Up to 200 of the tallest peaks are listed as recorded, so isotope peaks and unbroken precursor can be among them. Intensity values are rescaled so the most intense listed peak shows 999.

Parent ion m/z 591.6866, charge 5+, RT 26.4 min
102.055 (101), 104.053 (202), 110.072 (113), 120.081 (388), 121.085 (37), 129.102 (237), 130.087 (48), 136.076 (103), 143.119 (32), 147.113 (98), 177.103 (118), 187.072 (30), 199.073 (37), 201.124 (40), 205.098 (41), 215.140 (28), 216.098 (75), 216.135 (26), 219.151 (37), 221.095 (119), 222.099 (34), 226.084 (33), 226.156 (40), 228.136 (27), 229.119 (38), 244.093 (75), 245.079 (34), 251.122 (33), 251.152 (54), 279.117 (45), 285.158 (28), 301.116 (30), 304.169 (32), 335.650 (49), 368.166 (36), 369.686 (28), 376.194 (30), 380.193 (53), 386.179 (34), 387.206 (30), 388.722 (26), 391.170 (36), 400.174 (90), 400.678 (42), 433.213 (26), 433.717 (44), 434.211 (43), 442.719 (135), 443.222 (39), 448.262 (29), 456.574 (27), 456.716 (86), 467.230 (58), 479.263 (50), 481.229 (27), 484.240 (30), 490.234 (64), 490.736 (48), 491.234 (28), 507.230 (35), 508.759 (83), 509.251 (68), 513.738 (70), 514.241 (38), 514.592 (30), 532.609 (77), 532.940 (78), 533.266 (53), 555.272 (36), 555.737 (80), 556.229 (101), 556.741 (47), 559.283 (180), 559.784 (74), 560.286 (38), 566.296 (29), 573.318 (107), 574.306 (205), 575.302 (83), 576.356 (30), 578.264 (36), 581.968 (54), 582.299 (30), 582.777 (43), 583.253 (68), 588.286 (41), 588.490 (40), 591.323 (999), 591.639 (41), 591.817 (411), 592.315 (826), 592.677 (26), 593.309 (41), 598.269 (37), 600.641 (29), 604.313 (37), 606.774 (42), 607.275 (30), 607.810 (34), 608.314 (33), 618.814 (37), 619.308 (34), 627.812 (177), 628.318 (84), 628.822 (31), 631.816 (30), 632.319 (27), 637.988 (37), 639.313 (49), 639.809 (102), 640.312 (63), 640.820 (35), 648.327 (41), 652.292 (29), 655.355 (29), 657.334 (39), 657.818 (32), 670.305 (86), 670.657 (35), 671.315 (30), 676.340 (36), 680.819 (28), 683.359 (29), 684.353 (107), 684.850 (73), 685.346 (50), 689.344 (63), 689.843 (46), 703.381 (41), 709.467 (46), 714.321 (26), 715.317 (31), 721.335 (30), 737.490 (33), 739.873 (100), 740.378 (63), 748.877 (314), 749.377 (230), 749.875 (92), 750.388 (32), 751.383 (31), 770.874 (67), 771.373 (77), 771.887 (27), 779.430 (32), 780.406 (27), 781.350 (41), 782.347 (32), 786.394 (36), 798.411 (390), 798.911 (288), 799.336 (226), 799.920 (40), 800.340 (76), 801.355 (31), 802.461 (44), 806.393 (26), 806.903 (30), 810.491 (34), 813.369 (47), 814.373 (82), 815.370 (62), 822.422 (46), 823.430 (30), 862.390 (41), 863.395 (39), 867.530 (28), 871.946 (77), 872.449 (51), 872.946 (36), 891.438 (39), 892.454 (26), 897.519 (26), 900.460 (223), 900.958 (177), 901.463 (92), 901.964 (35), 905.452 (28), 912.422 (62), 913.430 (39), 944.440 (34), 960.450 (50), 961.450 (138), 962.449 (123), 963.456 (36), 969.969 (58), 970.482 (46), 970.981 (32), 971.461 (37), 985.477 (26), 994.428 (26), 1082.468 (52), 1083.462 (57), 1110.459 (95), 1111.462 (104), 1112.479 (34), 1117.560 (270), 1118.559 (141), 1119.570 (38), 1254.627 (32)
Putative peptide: SKHMADEINEGFVEIHPEDAEKMGIK
Chance of being right: 99%
PTMs: none; Calculated mass: 2953.3950 Da; Backbone bonds with an ion: 19 of 25; Protein's organism: Methanococcus maripaludis; Measured neutral mass: 2953.397 Da
Fragment assignments: {"147.113": "y1", "448.262": "y4", "576.356": "y5", "388.722": "y7^2+", "1117.560": "y10", "559.283": "y10^2+", "1254.627": "y11", "627.812": "y11^2+", "684.353": "y12^2+", "456.574": "y12^3+", "748.877": "y13^2+", "798.411": "y14^2+", "532.609": "y14^3+", "871.946": "y15^2+", "900.460": "y16^2+", "600.641": "y16^3+", "216.135": "b2", "177.103": "b3^2+", "484.240": "b4", "555.272": "b5", "670.305": "b6", "335.650": "b6^2+", "799.336": "b7", "400.174": "b7^2+", "912.422": "b8", "456.716": "b8^2+", "513.738": "b9^2+", "578.264": "b10^2+", "606.774": "b11^2+", "129.102": "y1-H2O", "130.087": "y1-NH3", "618.814": "y11-H2O^2+", "739.873": "y13-H2O^2+", "891.438": "y16-H2O^2+", "652.292": "b6-H2O", "391.170": "b7-H2O^2+", "721.335": "b13-NH3^2+", "588.286": "precursor-NH3^5+", "985.477": "precursor^3+", "187.072": "int. AD", "201.124": "int. VE-CO", "205.098": "int. GF", "216.098": "int. NE-CO", "226.084": "int. NE-H2O", "228.136": "int. IN", "229.119": "int. VE", "244.093": "int. NE", "245.079": "int. DE", "251.152": "int. IH", "301.116": "int. NEG", "304.169": "int. GFV", "380.193": "int. EIH", "479.263": "int. VEIH", "102.055": "immonium E", "104.053": "immonium M", "110.072": "immonium H", "120.081": "immonium F", "121.085": "immonium F M+1", "400.678": "b7^2+ M+1", "514.241": "b9^2+ M+1", "532.940": "y14^3+ M+1", "559.784": "y10^2+ M+1", "560.286": "y10^2+ M+2", "588.490": "precursor-NH3^5+ M+1", "607.275": "b11^2+ M+1", "628.318": "y11^2+ M+1", "628.822": "y11^2+ M+2", "684.850": "y12^2+ M+1", "740.378": "y13-H2O^2+ M+1", "749.377": "y13^2+ M+1", "749.875": "y13^2+ M+2", "798.911": "y14^2+ M+1", "800.340": "b7 M+1", "872.449": "y15^2+ M+1", "872.946": "y15^2+ M+2", "900.958": "y16^2+ M+1", "901.463": "y16^2+ M+2", "901.964": "y16^2+ M+3", "913.430": "b8 M+1", "1118.559": "y10 M+1", "1119.570": "y10 M+2"}

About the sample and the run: Species listed for the study: Nitratidesulfovibrio vulgaris str. Hildenborough and Methanococcus maripaludis S2. The peptides result from digestion with trypsin. The instrument in this experiment was Orbitrap Exploris 480; ions were fragmented by HCD.